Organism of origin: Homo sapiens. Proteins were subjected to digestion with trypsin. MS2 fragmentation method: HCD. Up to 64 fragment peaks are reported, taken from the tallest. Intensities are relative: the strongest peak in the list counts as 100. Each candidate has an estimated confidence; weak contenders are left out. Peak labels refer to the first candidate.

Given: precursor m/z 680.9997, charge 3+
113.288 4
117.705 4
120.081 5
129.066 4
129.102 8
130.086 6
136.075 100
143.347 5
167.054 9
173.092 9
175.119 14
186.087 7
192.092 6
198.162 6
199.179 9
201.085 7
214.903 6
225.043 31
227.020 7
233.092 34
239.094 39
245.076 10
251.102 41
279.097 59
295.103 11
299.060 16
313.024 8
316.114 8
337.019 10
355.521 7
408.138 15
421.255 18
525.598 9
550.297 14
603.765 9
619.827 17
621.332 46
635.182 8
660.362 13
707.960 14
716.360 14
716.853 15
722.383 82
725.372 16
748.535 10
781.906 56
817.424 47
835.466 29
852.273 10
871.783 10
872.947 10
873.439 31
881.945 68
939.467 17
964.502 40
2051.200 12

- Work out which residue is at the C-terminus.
  Arginine (R).

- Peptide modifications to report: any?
  The answer is no.

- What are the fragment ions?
  - 175.119: y1 +R
- 421.255: y3 +VF
- 550.297: y4 +E
- 621.332: y5 +A
- 722.383: y6 +T
- 835.466: y7 +L
- 964.502: y8 +E
- 725.372: y12²⁺
- 781.906: y13²⁺ +L
- 817.424: y14²⁺ +A
- 881.945: y15²⁺ +E
- 939.467: y16²⁺ +D
- 279.097: b2 +YD
- 408.138: b3 +E
- 603.765: b10²⁺
- 716.360: y12-H2O²⁺
- 716.853: y12-NH3²⁺
- 872.947: y15-H2O²⁺
- 873.439: y15-NH3²⁺
- 251.102: a2
- 173.092: int TA
- 201.085: int EA
- 245.076: int DE
- 316.114: int DEA
- 120.081: imm(F)
- 136.075: imm(Y)

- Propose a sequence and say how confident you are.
  YDEALENNKELTAEVFR, probability 0.99

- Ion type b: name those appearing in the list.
  b2, b3 and b10.

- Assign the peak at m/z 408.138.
  You are looking at b3 at m/z 408.138, which corresponds to the first 3 residues (YDE), charge 1+.

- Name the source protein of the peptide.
  Ninein (NIN, Q8N4C6), residues 1273 to 1289.

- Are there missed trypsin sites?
  Yes: after K9 (1 in all).